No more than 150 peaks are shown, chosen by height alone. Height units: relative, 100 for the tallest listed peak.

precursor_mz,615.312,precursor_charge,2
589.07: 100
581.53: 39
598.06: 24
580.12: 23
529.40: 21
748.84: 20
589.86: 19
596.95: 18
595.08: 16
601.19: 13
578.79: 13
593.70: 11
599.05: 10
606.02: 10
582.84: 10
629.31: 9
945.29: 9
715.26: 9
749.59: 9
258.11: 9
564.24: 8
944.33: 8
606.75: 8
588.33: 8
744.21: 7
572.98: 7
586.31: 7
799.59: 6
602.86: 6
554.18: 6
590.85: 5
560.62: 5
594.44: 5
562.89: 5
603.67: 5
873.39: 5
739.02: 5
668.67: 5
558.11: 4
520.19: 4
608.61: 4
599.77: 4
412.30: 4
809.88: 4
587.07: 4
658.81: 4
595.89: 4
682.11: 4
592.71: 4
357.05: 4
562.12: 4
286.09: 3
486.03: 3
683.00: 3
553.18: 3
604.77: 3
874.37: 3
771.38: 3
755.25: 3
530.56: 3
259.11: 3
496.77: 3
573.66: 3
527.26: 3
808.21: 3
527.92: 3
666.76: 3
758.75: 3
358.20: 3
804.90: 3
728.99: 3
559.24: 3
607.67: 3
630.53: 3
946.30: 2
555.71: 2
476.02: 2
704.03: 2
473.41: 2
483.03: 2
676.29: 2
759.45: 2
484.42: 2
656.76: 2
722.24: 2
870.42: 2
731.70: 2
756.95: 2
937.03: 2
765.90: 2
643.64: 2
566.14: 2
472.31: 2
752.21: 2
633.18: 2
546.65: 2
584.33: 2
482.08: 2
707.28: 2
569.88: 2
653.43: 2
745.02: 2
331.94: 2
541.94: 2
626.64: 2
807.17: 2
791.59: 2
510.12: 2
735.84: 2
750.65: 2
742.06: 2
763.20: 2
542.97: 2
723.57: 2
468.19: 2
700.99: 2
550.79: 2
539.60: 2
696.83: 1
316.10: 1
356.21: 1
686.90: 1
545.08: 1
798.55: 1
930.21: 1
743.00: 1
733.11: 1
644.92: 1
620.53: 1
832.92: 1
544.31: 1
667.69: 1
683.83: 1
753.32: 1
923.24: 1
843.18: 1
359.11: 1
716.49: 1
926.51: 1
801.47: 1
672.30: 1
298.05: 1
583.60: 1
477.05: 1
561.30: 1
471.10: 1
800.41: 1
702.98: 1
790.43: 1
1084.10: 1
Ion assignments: 529.40: y9^2, 601.19: b5, 606.02: p-H2O^2, 629.31: y5, 258.11: a2 or y2-NH3, 944.33: y8, 873.39: y7, 558.11: y4, 357.05: b3, 286.09: b2, 486.03: b4, 874.37: y7 isotope
Ranked matches:
1) (+57.02)-DLAEDAPWKK (0.30)
2) D(+57.02)LAEDAPWKK (0.05)
The peaks do not settle the modification site.
Neutral mass: 1228.609 Da

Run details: The protein sample was treated with trypsin for digestion. Fragmentation was carried out by CID. Fragment masses are of low resolution, good to about 0.5 m/z.